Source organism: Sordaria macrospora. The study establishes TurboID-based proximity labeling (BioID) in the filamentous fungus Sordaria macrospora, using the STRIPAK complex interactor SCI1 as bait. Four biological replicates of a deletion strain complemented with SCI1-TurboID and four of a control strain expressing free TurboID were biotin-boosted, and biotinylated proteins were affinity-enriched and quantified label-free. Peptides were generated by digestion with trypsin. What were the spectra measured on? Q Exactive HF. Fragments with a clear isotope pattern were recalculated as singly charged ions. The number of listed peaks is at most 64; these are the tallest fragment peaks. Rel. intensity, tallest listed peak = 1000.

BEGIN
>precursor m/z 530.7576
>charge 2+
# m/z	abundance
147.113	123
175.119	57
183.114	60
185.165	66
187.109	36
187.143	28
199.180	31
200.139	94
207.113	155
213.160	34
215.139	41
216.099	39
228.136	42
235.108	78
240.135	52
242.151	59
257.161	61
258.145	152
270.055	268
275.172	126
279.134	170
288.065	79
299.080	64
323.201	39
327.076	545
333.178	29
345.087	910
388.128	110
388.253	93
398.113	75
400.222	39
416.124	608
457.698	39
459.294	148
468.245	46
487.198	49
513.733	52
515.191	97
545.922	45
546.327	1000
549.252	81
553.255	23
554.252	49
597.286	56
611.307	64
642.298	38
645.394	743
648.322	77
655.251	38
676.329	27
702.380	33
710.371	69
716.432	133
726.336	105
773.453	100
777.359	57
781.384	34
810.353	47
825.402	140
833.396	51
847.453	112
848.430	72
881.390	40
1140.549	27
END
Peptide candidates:
#1 C(+39.99)GSGAVSALQK (favoured, 70%)
Explained peaks: 147.113 -> y1, 275.172 -> y2, 388.253 -> y3, 459.294 -> y4, 546.327 -> y5, 645.394 -> y6, 323.201 -> y6(2+), 716.432 -> y7, 773.453 -> y8, 288.065 -> b3, 345.087 -> b4, 416.124 -> b5, 515.191 -> b6, 257.161 -> y2-18, 258.145 -> y2-17, 270.055 -> b3-18, 327.076 -> b4-18, 398.113 -> b5-18, 655.251 -> b8-18, 388.128 -> a5, 487.198 -> a6, 187.109 -> int. VS, 216.099 -> int. SGA, 228.136 -> int. GAV, 242.151 -> int. LQ, 400.222 -> int. SALQ